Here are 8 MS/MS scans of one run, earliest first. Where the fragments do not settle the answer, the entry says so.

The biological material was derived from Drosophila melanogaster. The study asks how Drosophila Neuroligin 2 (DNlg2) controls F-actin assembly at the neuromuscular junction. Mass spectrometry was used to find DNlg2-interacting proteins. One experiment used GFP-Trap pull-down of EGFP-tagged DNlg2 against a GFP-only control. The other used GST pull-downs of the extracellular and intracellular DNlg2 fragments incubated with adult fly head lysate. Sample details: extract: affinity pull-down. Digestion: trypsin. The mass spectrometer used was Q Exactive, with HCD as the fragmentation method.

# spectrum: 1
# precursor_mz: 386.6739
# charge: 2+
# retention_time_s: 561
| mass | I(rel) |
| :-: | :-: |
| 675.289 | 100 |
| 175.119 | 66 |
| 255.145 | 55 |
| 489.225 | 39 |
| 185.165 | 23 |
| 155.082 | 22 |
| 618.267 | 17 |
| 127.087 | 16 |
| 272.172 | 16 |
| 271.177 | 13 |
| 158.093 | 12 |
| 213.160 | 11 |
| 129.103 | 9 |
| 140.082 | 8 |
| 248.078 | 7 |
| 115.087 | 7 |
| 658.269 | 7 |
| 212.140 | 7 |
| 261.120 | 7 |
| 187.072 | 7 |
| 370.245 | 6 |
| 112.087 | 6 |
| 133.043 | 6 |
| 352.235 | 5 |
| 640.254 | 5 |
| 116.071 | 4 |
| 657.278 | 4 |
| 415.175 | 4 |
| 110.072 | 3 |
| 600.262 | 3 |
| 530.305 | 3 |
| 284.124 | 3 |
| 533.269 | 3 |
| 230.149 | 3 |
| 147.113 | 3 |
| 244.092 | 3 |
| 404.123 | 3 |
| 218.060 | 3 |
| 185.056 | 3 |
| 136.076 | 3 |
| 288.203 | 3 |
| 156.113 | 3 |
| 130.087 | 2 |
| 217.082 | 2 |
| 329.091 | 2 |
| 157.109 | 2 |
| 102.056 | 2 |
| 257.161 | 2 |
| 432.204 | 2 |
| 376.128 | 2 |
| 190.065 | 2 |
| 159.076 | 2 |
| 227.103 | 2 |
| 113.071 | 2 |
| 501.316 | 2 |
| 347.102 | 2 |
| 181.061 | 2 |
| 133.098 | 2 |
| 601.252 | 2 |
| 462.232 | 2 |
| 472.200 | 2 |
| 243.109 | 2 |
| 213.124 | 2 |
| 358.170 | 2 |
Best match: PGEGC[Carbamidomethyl]PR [99%]
Chemical formula: C30H49N11O11S
Cleavages seen: 6 of 6
Neutral mass: 771.333 Da
Stretches of unproven order: none
Ions assigned: [(102.06, "immonium E"), (112.09, "immonium R-17"), (127.09, "a2"), (133.04, "immonium C(cam)"), (155.08, "b2"), (157.11, "y1-18"), (158.09, "y1-17"), (159.08, "int GE-28"), (175.12, "y1"), (187.07, "int GE"), (190.07, "int GC[Carbamidomethyl]-28"), (218.06, "int GC[Carbamidomethyl]"), (244.09, "int GEG"), (255.15, "y2-17"), (272.17, "y2"), (284.12, "b3"), (329.09, "int EGC[Carbamidomethyl]-18"), (347.10, "int EGC[Carbamidomethyl]"), (404.12, "int GEGC[Carbamidomethyl]"), (415.18, "y3-17"), (432.20, "y3"), (472.20, "y4-17"), (489.23, "y4"), (600.26, "y5-18"), (618.27, "y5"), (657.28, "y6-18"), (675.29, "y6")]

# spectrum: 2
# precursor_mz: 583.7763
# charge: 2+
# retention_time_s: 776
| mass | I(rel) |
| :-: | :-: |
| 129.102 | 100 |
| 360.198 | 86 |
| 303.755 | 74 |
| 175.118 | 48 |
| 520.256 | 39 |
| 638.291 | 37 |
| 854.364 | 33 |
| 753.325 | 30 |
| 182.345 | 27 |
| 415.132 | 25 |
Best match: KSPTDYN[Deamidated]GQR [98%]
Chemical formula: C48H75N15O19
Cleavages seen: 5 of 9
Neutral mass: 1165.538 Da
Stretches of unproven order: K1-P3, Y6-N7, G8-Q9
Ions assigned: [(175.12, "y1"), (360.20, "y3"), (638.29, "y5"), (753.33, "y6"), (854.36, "y7")]

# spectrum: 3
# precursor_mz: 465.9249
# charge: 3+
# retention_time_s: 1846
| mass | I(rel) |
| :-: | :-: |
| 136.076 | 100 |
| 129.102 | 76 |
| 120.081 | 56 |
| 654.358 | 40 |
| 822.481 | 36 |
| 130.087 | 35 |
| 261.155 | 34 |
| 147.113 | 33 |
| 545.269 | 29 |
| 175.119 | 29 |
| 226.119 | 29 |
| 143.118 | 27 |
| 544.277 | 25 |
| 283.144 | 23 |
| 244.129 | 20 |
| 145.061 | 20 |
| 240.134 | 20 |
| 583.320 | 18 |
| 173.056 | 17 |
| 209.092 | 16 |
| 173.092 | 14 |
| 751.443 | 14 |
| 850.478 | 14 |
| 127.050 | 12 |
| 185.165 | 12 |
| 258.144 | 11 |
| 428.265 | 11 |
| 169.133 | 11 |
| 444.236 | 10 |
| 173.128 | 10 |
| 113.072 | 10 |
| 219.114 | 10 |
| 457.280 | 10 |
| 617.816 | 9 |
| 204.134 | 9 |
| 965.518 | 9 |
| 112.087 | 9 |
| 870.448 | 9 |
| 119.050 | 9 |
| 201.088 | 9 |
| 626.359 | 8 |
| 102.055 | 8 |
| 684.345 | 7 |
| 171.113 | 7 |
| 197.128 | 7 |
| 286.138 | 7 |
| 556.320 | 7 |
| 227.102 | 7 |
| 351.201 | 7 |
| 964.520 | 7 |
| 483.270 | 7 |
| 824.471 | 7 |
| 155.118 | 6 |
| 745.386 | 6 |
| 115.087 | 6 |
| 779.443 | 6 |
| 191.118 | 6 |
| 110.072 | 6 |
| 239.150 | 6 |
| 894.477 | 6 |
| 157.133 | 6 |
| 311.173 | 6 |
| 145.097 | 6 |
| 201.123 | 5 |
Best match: N[Deamidated]GLATVRPEPVNK [80%]
Neutral mass: 1394.753 Da
Ions assigned: [(102.06, "immonium E"), (112.09, "immonium R-17"), (129.10, "y1-18"), (130.09, "y1-17"), (145.06, "a2"), (147.11, "y1"), (173.06, "b2"), (244.13, "y2-17"), (258.14, "a3"), (261.16, "y2"), (286.14, "b3"), (457.28, "y4")]

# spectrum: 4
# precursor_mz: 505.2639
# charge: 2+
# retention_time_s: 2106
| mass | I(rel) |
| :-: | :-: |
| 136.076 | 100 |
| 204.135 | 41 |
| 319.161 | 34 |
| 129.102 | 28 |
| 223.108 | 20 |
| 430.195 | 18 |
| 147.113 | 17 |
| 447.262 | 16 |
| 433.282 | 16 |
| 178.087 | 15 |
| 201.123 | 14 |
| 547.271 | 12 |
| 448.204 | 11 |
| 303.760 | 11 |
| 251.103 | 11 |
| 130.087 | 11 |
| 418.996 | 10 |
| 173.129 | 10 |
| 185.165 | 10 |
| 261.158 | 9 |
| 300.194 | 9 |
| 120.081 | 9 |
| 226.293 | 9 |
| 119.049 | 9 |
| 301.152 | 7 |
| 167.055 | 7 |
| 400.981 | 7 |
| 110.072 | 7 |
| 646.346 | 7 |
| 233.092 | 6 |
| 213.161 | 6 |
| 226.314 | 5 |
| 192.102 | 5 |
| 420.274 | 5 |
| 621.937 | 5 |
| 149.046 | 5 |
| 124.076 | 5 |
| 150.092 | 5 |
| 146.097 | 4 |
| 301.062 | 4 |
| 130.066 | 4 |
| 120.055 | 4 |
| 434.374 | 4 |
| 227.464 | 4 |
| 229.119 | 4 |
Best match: YSLVVEN[Deamidated]GK [99%]
Chemical formula: C45H72N10O16
Cleavages seen: 7 of 8
Neutral mass: 1008.513 Da
Stretches of unproven order: Y1-S2
Ions assigned: [(129.10, "y1-18"), (130.09, "y1-17"), (136.08, "immonium Y"), (147.11, "y1"), (173.13, "int SL-28"), (185.17, "int LV-28"), (201.12, "int SL"), (204.14, "y2"), (213.16, "int LV"), (223.11, "a2"), (229.12, "int VE"), (233.09, "b2-18"), (251.10, "b2"), (300.19, "int SLV"), (301.15, "y3-18"), (319.16, "y3"), (430.20, "y4-18"), (448.20, "y4"), (547.27, "y5"), (646.35, "y6")]

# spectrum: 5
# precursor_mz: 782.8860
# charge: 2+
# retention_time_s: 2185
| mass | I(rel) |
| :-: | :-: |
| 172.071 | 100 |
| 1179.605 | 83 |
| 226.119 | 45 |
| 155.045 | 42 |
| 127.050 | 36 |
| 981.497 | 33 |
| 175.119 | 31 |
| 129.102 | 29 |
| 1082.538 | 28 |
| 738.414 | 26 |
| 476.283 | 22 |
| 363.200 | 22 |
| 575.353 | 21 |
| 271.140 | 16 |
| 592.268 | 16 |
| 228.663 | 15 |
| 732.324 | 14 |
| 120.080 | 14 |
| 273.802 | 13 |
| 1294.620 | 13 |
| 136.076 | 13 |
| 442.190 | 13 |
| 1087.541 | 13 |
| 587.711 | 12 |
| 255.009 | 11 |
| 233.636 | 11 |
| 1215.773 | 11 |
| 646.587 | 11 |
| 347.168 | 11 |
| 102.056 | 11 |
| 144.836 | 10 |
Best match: GNVDPTNEYVISTR [99%]
Chemical formula: C66H105N19O25
Cleavages seen: 10 of 13
Neutral mass: 1563.757 Da
Stretches of unproven order: G1-N2, N7-E8, S12-T13
Ions assigned: [(102.06, "immonium E"), (136.08, "immonium Y"), (155.05, "b2-17"), (172.07, "b2"), (175.12, "y1"), (271.14, "b3"), (363.20, "y3"), (442.19, "int PTNE"), (476.28, "y4"), (575.35, "y5"), (738.41, "y6"), (981.50, "y8"), (1082.54, "y9"), (1179.61, "y10"), (1294.62, "y11")]

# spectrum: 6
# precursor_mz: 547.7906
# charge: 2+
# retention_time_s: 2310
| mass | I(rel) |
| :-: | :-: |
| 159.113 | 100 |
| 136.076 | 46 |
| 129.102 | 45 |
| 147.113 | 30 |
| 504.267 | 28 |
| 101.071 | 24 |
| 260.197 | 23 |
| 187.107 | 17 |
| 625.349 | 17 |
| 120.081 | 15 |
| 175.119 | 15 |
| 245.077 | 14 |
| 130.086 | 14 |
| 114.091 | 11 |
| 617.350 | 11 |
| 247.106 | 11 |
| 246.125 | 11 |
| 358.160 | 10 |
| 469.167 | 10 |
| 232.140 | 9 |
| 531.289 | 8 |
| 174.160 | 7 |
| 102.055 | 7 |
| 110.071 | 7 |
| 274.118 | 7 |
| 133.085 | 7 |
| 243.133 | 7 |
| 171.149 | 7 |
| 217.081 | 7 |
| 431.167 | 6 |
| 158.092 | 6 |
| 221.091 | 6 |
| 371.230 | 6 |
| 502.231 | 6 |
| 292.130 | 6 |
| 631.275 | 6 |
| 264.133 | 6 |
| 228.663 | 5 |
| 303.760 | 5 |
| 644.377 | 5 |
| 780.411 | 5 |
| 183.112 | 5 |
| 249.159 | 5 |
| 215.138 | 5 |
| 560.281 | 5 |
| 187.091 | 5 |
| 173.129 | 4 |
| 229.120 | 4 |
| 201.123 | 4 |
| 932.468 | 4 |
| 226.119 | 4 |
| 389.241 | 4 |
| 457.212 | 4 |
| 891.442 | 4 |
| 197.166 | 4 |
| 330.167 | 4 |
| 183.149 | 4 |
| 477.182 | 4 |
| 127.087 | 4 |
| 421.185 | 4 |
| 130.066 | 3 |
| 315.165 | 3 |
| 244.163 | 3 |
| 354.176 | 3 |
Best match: SVQYLN[Deamidated]EIK [99%]
Chemical formula: C49H79N11O17
Cleavages seen: 7 of 8
Neutral mass: 1093.567 Da
Stretches of unproven order: S1-V2
Ions assigned: [(101.07, "immonium Q"), (102.06, "immonium E"), (129.10, "y1-18"), (130.09, "y1-17"), (136.08, "immonium Y"), (147.11, "y1"), (159.11, "a2"), (187.11, "b2"), (201.12, "int LN[Deamidated]-28"), (215.14, "int EI-28"), (217.08, "int N[Deamidated]E-28"), (229.12, "int LN[Deamidated]"), (243.13, "int EI"), (245.08, "int N[Deamidated]E"), (260.20, "y2"), (264.13, "int QY-28"), (292.13, "int QY"), (315.17, "b3"), (358.16, "int LN[Deamidated]E"), (371.23, "y3-18"), (389.24, "y3"), (504.27, "y4"), (617.35, "y5"), (780.41, "y6"), (891.44, "y7-17")]

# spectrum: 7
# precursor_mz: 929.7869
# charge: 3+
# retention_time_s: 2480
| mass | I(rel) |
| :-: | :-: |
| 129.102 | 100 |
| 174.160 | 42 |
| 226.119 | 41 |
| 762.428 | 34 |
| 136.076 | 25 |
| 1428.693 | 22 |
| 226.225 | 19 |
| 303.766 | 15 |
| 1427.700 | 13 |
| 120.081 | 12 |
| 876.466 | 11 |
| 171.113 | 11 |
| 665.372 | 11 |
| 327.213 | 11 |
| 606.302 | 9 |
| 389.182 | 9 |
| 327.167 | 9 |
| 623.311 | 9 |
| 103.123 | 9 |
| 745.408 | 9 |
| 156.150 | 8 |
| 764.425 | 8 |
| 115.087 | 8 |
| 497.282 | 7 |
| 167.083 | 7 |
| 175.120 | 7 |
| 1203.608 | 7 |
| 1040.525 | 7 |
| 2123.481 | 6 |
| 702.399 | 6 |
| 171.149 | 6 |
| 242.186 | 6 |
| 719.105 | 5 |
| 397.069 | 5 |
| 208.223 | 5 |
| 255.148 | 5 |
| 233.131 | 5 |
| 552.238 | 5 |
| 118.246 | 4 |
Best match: QPAPQTPYYNPTPQYYNPPAPQPR selected as M+2 [85%]
Chemical formula: C129H181N33O37
Cleavages seen: 8 of 23
Neutral mass: 2786.339 Da (M+2 peak)
Stretches of unproven order: Q1-P2, A3-T6, P7-T12, P13-Y16, P19-A20, P21-P23
Ions assigned: [(136.08, "immonium Y"), (175.12, "y1"), (226.12, "b2"), (255.15, "y2-17"), (327.17, "int PQT"), (389.18, "int PQY"), (497.28, "y4"), (623.31, "b6"), (665.37, "y6"), (745.41, "y7-17"), (762.43, "y7"), (876.47, "y8"), (1427.70, "y12"), (1428.69, "y12 13C")]

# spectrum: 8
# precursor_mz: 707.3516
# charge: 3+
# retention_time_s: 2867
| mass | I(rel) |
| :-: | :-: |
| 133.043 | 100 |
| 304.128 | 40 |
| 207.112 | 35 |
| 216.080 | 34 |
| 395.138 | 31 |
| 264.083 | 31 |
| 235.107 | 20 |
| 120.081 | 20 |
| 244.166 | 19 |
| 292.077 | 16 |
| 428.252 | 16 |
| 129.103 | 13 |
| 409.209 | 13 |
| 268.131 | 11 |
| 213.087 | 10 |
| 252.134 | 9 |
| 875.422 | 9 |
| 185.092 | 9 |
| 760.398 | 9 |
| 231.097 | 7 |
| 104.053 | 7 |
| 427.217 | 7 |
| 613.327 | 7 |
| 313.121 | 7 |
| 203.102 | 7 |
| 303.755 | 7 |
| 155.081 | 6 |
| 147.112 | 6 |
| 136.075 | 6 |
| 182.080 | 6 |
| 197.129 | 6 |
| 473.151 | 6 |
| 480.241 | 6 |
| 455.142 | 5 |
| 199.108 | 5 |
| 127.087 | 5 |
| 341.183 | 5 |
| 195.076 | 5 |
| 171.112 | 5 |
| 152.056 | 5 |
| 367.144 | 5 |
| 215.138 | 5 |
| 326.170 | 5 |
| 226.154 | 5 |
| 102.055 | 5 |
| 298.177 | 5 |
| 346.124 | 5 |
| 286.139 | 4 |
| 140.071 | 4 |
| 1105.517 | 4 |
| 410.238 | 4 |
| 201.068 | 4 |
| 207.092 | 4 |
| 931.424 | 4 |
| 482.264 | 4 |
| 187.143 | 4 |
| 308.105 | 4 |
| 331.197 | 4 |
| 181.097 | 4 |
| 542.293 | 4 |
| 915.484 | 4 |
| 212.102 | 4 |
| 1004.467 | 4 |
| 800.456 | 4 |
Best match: ETITAPTSLTTEDFANPSPK [99%]
Chemical formula: C92H146N22O35
Cleavages seen: 10 of 19
Neutral mass: 2119.033 Da
Stretches of unproven order: E1-T2, I3-T10, F14-A15
Ions assigned: [(102.06, "a1"), (120.08, "immonium F"), (129.10, "y1-18"), (147.11, "y1"), (203.10, "a2"), (213.09, "b2-18"), (226.15, "y2-18"), (231.10, "b2"), (244.17, "y2"), (268.13, "int PTS-18"), (286.14, "int PTS"), (326.17, "b3-18"), (331.20, "y3"), (346.12, "int TED"), (410.24, "y4-18"), (427.22, "b4-18"), (428.25, "y4"), (542.29, "y5"), (760.40, "y7"), (875.42, "y8"), (1004.47, "y9"), (1105.52, "y10")]